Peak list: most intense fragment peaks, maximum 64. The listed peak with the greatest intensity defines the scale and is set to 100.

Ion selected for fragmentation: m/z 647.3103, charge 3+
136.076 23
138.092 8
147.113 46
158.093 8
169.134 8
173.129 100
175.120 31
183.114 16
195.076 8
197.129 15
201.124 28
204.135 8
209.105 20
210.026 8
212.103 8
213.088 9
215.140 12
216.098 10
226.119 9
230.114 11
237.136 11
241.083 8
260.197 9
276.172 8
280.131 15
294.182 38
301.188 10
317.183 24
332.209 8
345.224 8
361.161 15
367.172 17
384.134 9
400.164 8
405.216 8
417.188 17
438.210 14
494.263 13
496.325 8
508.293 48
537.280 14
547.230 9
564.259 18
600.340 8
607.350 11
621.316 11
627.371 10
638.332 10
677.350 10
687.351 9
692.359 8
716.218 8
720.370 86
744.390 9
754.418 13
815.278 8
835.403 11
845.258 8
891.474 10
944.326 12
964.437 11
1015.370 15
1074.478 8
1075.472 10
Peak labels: a2 = 173.129, b7-NH3 = 720.370, y1 = 147.113, b2 = 201.124, internal TQH = 367.172, b2-H2O = 183.114, internal TQHA = 438.210, y5 = 627.371, y9 isotope = 1075.472, b6 = 638.332, y2 = 260.197, internal DMH = 384.134, y4 = 496.325, y9 = 1074.478
Proposed peptide: TVTQHAVEGDC(+57.02)DMHVLK (very likely, 90%)
Modifications: carbamidomethylation on C11
Elemental formula: C80H130N24O28S2
Monoisotopic mass: 1938.8928 Da
Error: +8.4 ppm
Matched intensity: 37%
From protein: Alpha-2-HS-glycoprotein (AHSG, O70159)
Position in protein: 104-120
Protein's organism: Cavia porcellus
Residues whose order the peaks leave open: T1-V2, T3-A6, V7-E8, G9-D12, H14-V15

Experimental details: Species listed for the study: Rattus norvegicus and Cavia porcellus. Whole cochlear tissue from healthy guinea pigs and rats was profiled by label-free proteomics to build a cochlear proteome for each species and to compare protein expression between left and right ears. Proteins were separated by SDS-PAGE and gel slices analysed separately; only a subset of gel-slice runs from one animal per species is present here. Experimental condition: run type: fraction series; material: cochlea (whole tissue); health: healthy; extract: SDS-PAGE in-gel trypsin digest; fraction: gel slice 4. Protein cleavage by trypsin. Peptides were fragmented with HCD and the spectra were recorded on Q Exactive.